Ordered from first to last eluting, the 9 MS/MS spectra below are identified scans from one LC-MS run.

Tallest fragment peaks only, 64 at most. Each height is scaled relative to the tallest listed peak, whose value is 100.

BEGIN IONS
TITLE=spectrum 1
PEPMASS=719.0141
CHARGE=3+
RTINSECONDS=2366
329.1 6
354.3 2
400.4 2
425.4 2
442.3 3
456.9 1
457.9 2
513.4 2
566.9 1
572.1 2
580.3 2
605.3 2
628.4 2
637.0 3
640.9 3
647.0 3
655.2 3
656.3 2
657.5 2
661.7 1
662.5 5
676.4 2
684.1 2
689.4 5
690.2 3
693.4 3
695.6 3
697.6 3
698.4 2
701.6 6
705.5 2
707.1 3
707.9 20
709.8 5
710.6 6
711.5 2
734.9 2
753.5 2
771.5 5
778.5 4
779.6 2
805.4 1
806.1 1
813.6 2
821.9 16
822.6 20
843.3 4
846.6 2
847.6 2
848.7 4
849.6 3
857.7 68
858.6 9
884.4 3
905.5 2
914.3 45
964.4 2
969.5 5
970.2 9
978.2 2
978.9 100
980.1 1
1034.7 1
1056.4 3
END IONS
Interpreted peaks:
y6 705.5
y11^2+ 657.5
y13^2+ 778.5
y14^2+ 821.9
y15^2+ 857.7
y16^2+ 914.3
y17^2+ 978.9
b3 329.1
b4 442.3
b5 513.4
Rank 1: AQEIASQNAQFMMNHAHVK
Reliability: 90%
Molecular formula: C91H143N29O28S2 | Source protein: Peptidoglycan-associated lipoprotein (pal, A0A1E7YUL5) | Taxon: Acidithiobacillus caldus | Order taken from the database: A1-Q2, Q7-N8, A9-M13, N14-K19

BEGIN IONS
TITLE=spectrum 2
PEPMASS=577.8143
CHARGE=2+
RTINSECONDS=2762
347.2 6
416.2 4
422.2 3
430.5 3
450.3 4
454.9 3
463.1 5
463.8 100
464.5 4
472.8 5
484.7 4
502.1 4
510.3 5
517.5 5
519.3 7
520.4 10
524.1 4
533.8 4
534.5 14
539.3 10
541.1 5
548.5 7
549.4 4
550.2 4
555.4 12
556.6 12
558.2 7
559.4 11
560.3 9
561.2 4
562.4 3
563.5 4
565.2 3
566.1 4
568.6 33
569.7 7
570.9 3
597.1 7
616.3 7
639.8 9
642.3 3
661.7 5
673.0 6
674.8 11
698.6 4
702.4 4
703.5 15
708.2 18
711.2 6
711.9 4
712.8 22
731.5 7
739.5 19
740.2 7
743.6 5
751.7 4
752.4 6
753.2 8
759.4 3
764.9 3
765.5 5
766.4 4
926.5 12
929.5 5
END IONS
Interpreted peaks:
y4 416.2
y6 616.3
y9 926.5
y9^2+ 463.8
y10^2+ 520.4
b5 539.3
b7 739.5
b4-H2O 422.2
prec-H2O^2+ 568.6
Rank 1: DIPNVAEGALR
Reliability: 90%
Molecular formula: C49H83N15O17 | Order taken from the database: P3-V5, A6-E7, G8-R11

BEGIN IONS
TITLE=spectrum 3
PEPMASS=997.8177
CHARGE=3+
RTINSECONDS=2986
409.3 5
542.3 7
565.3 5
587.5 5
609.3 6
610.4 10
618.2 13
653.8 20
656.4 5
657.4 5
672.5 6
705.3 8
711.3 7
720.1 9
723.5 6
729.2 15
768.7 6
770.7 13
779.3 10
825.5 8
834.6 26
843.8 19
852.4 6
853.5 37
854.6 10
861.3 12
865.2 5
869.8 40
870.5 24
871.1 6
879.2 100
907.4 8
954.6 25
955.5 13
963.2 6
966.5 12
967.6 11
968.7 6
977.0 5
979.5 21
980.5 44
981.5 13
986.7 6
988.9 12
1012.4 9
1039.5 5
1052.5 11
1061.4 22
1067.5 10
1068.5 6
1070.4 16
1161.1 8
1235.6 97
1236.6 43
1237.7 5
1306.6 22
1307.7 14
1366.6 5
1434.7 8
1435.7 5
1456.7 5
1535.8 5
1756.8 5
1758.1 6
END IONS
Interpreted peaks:
y3 409.3
y7 853.5
y8 966.5
y9 1067.5
y11 1235.6
y11^2+ 618.2
y12 1306.6
y12^2+ 653.8
y13 1434.7
y14 1535.8
y14^2+ 768.7
b8 870.5
b10 1012.4
b15 1456.7
b15^2+ 729.2
b16^2+ 779.3
b17^2+ 843.8
b18 1756.8
b18^2+ 879.2
b20^2+ 963.2
b22^2+ 1070.4
y21-H2O^2+ 1052.5
b8-H2O 852.4
b15-H2O^2+ 720.1
b17-H2O^2+ 834.6
b18-H2O^2+ 869.8
b24-H2O^2+ 1161.1
b16-H2O^2+ or b16-NH3^2+ 770.7
y21^2+ or b22-H2O^2+ 1061.4
y7 M+1 854.6
y9 M+1 1068.5
y11 M+1 1236.6
y12 M+1 1307.7
y13 M+1 1435.7
Rank 1: AAEERSPEAASGTQATQAPATISIEDFSR
Reliability: 90%
Molecular formula: C124H199N37O49 | Source protein: Methionine--tRNA ligase (BAE27_08070, A0A1E7YMJ1) | Taxon: Acidithiobacillus caldus | Order taken from the database: A1-E8, S11-A15, P19-A20, S23-D26, F27-R29

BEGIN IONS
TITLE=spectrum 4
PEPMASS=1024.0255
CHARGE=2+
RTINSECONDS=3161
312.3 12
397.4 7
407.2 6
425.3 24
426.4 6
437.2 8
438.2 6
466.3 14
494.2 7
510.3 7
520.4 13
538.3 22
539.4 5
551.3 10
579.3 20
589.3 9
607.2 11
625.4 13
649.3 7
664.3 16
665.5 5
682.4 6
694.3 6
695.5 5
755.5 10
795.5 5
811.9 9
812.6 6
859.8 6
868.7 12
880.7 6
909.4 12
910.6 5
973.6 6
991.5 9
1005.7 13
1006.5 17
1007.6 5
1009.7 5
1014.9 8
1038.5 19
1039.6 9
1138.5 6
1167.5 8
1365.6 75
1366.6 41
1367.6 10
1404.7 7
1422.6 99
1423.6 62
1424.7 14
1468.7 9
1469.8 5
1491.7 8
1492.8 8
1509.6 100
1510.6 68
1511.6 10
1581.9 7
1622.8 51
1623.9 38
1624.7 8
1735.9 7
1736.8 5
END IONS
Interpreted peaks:
y3 466.3
y4 579.3
y5 694.3
y6 795.5
y7 909.4
y8 1038.5
y9 1167.5
y11 1365.6
y12 1422.6
y13 1509.6
y13^2+ 755.5
y14 1622.8
y14^2+ 811.9
y15 1735.9
y15^2+ 868.7
y17^2+ 973.6
b3 312.3
b4 425.3
b5 538.3
b6 625.4
b7 682.4
b10 1009.7
b11 1138.5
b14 1468.7
b15 1581.9
y12-H2O 1404.7
y13-H2O 1491.7
b4-H2O 407.2
b5-H2O 520.4
b6-H2O 607.2
b7-H2O 664.3
b10-H2O 991.5
a5 510.3
prec-H2O^2+ 1014.9
b4 M+1 426.4
b5 M+1 539.4
b7-H2O M+1 665.5
y8 M+1 1039.6
y11 M+1 1366.6
y12 M+1 1423.6
b14 M+1 1469.8
y13 M+1 1510.6
y14 M+1 1623.9
y15 M+1 1736.8
Rank 1: TPLIISGPTEENTDLYQR
Reliability: 99%
Molecular formula: C89H143N23O32 | Source protein: Preprotein translocase subunit SecA (BAE30_07450, A0A1E7YVY4) | Taxon: Acidithiobacillus caldus | Order taken from the database: P2-L3, P8-T9, Y16-R18

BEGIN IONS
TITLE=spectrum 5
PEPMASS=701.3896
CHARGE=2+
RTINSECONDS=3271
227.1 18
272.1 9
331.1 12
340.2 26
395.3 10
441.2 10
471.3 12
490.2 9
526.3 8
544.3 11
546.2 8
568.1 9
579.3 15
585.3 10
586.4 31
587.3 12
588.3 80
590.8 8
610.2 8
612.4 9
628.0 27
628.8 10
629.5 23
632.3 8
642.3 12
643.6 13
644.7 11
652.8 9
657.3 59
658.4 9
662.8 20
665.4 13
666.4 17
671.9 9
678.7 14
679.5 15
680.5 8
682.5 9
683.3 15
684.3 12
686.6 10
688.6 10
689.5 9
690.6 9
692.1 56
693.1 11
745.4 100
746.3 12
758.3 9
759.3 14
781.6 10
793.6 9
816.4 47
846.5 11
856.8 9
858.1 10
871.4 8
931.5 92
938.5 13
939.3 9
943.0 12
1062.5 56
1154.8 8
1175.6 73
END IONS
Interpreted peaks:
y4 490.2
y7 745.4
y8 816.4
y9 931.5
y10 1062.5
y11 1175.6
y11^2+ 588.3
b2 227.1
b3 340.2
b4 471.3
b5 586.4
b6 657.3
y5-NH3 544.3
prec-H2O^2+ 692.1
b5 M+1 587.3
b6 M+1 658.4
y7 M+1 746.3
Rank 1: LILMDAPSAELTK
Reliability: 99%
Molecular formula: C62H108N14O20S | Order taken from the database: P7-A9, E10-K13

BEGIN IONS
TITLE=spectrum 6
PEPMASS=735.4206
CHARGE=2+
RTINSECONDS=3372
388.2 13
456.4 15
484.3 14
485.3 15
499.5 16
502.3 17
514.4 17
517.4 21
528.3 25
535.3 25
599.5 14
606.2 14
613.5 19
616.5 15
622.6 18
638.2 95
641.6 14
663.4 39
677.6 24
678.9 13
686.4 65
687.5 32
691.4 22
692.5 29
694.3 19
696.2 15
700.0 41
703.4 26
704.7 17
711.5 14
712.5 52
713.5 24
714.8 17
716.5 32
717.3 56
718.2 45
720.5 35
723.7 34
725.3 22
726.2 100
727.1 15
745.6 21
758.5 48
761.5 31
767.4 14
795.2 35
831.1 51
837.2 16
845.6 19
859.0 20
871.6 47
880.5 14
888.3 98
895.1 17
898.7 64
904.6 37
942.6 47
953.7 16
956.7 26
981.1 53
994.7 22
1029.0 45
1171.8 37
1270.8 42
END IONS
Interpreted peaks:
y5 517.4
y6 616.5
y7 687.5
y8 758.5
y9 871.6
y10 942.6
y12 1171.8
y13 1270.8
y14^2+ 700.0
b5 528.3
b7 712.5
b10 953.7
b6 or y6-NH3 599.5
prec-H2O^2+ 726.2
b7 M+1 713.5
Rank 1: AKVNDAIAAVEAAVK
Reliability: 99%
Molecular formula: C64H112N18O21 | Source protein: Chaperone protein DnaK (dnaK, A0A1E7YMD0) | Taxon: Acidithiobacillus caldus | Order taken from the database: N4-D5, E11-K15

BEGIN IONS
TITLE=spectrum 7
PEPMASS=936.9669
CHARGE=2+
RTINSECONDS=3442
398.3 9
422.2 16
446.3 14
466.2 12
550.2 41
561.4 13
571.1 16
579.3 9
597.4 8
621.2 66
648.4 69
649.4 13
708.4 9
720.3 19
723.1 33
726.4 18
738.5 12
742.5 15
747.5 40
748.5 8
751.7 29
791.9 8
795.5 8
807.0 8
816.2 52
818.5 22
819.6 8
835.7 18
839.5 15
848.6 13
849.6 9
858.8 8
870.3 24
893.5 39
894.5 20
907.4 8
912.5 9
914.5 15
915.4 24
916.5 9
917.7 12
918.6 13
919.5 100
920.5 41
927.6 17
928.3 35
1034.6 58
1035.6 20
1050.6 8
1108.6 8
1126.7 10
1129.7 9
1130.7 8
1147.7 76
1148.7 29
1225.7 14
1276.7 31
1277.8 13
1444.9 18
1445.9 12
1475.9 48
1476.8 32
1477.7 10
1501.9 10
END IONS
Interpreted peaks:
y4 446.3
y5 561.4
y6 648.4
y7 747.5
y8 818.5
y9 919.5
y10 1034.6
y11 1147.7
y12 1276.7
y14 1444.9
y14^2+ 723.1
y15 1501.9
y15^2+ 751.7
y16^2+ 816.2
b6 597.4
b7 726.4
b8 839.5
b11 1126.7
b12 1225.7
y11-H2O 1129.7
b6-H2O 579.3
b7-H2O 708.4
b11-H2O 1108.6
prec-H2O^2+ 928.3
y6 M+1 649.4
y7 M+1 748.5
y8 M+1 819.6
y9 M+1 920.5
y10 M+1 1035.6
y11 M+1 1148.7
y12 M+1 1277.8
y14 M+1 1445.9
Rank 1: IEEGPAELDTAVSDTLGR
Reliability: 99%
Molecular formula: C78H129N21O32 | Order taken from the database: I1-E2, P5-A6, T15-R18

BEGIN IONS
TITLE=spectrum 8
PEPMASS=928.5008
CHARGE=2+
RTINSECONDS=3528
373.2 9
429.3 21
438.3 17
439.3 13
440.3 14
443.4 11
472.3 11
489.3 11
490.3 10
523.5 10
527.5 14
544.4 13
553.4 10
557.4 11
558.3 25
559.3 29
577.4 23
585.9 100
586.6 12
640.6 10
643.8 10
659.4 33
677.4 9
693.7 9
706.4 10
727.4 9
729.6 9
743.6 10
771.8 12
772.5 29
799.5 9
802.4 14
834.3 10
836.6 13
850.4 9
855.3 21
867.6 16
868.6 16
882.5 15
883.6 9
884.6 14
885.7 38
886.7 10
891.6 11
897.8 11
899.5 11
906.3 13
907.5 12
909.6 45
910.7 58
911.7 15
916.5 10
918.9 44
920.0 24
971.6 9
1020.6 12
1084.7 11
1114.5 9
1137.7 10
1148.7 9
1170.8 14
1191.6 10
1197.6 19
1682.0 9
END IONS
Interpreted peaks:
y4 544.4
y5 659.4
y6 772.5
y7 885.7
y9^2+ 557.4
y10 1170.8
y10^2+ 585.9
y15^2+ 836.6
b8 743.6
b10 971.6
b11 1084.7
b12 1197.6
b16 1682.0
y7-H2O 867.6
y7-NH3 868.6
b6-H2O 553.4
y7 M+1 886.7
Rank 1: LAEVASDGLDLLDRVNR
Reliability: 99%
Molecular formula: C78H134N24O28 | Source protein: DUF1641 domain-containing protein (BAE27_14015, A0A1E7YJI9) | Taxon: Acidithiobacillus caldus | Order taken from the database: L1-A2, E3-D7, L9-D10, R14-N16

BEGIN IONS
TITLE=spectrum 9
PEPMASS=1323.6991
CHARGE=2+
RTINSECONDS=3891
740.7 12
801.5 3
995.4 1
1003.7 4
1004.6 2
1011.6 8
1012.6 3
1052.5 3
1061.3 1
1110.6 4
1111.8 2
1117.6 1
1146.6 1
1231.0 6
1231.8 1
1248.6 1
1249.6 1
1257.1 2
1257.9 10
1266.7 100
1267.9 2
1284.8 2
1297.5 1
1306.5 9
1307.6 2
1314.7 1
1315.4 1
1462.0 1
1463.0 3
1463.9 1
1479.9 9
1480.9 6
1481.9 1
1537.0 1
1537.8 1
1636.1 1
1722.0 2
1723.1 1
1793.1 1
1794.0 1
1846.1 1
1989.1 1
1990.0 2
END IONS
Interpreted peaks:
y7 801.5
y9 1011.6
y10 1110.6
y11 1266.7
y13 1479.9
y13^2+ 740.7
y19^2+ 1003.7
y24^2+ 1231.0
b12 1052.5
y13-NH3 1463.0
y9 M+1 1012.6
y10 M+1 1111.8
y13-NH3 M+1 1463.9
y13 M+1 1480.9
Rank 1: DAGLGLNPVAGSDNVRVPLPALSEER
Reliability: 90%
Molecular formula: C113H188N34O39 | Source protein: Ribosome-recycling factor (frr, A0A1E7YJT3) | Taxon: Acidithiobacillus caldus | Order taken from the database: D1-A2, G3-N7, P8-S12, N14-V15, P18-L19, P20-R26

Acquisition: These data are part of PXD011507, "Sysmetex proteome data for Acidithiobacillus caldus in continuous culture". The material is from Acidithiobacillus caldus. Sample conditions: strain: DSM 8584; genome: GCF_000175575.2; setting: axenic continuous culture, 38 °C; medium: Mackintosh basal salt medium with 5 mM potassium tetrathionate, pH 2.0. Protein cleavage by trypsin. Acquisition details: instrument LTQ Orbitrap Elite, fragmentation CID. Fragment m/z values are accurate only to about 0.5.